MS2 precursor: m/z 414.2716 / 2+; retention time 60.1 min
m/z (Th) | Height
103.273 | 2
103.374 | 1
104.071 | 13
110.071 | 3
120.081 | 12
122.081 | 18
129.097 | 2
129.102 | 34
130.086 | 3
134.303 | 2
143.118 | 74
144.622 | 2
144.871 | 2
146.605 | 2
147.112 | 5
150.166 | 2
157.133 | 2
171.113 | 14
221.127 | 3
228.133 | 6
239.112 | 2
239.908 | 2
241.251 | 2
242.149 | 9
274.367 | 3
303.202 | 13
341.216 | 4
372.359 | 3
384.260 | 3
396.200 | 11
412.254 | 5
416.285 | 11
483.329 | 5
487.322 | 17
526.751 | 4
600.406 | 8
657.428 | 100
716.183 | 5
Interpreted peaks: 147.112 = y1, 303.202 = y3, 416.285 = y4, 487.322 = y5, 600.406 = y6, 657.428 = y7, 171.113 = b2, 228.133 = b3, 341.216 = b4, 412.254 = b5, 129.102 = y1-H2O, 130.086 = y1-NH3, 143.118 = a2, 384.260 = a5, 242.149 = internal GLA
Proposed peptides:
  GLGLALGVK: confident
Elemental formula: C38H70N10O10
Calculated monoisotopic mass: 826.5276 Da
Precursor mass error: +1.2 ppm
Intensity explained: 74%
Organism: Homo sapiens
Neutral mass: 826.529 Da
Order not shown by the fragments: G1-L2, G7-V8

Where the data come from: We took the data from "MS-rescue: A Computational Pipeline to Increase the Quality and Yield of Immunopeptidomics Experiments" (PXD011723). The sample was prepared from Homo sapiens. Immunopeptidomics of the Jurkat T-cell leukemia line, in which HLA class I peptides were isolated after cell lysis with different detergents at concentrations above or below their critical micelle concentration. The data serve to test a computational pipeline that refines peptide-spectrum assignment using the HLA allele binding specificities of the cell line. Detergent lysis, W6/32 anti-HLA class I immunoprecipitation, acid elution, reversed-phase prefractionation pooled into two fractions (odd/even), nano-UPLC-MS/MS on Orbitrap Fusion Lumos, unspecific cleavage, label-free. Data were acquired on peptides that had not been treated with a protease. The experiment used Orbitrap Fusion Lumos as its mass spectrometer.